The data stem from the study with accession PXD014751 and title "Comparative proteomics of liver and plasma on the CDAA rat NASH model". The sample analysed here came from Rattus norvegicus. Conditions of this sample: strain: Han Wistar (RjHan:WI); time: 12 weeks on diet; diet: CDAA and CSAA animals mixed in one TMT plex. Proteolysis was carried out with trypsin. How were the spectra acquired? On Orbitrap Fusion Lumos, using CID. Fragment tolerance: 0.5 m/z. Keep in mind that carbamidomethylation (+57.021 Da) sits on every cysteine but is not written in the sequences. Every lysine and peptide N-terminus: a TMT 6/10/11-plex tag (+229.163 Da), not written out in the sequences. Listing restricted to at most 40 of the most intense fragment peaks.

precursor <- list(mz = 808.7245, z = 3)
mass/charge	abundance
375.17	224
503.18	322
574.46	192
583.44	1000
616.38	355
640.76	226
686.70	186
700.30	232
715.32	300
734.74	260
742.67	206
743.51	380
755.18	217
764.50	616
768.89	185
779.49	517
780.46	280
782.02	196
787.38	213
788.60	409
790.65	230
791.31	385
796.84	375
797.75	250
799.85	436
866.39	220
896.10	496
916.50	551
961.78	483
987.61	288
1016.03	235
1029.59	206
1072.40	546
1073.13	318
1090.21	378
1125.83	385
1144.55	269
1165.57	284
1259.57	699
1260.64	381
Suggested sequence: ELDLSELDDPDSSYLQEAR, high, 99%
Modified residues: only the fixed ones; Molecular formula: C100[13C]4H163N24[15N]O41; Precursor mass error: -1.1 ppm; Matched intensity: 58%; Bonds covered: 13 of 18; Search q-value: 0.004; Source protein: Death domain-associated protein 6 (Daxx, Q8VIB2); Position in protein: 207-225; Species: Rattus norvegicus
Labelled peaks: 375.17 y3, 503.18 y4, 574.46 y10-H2O++, 583.44 y10++, 616.38 y5, 640.76 y11++, 700.30 b4, 755.18 y13++, 779.49 y6, 780.46 y6 iso1, 787.38 b5, 866.39 y7, 896.10 b14-H2O++, 916.50 b6, 961.78 b15++, 1029.59 b7, 1090.21 b17++, 1125.83 b18++, 1144.55 b8, 1165.57 y10, 1259.57 b9, 1260.64 b9 iso1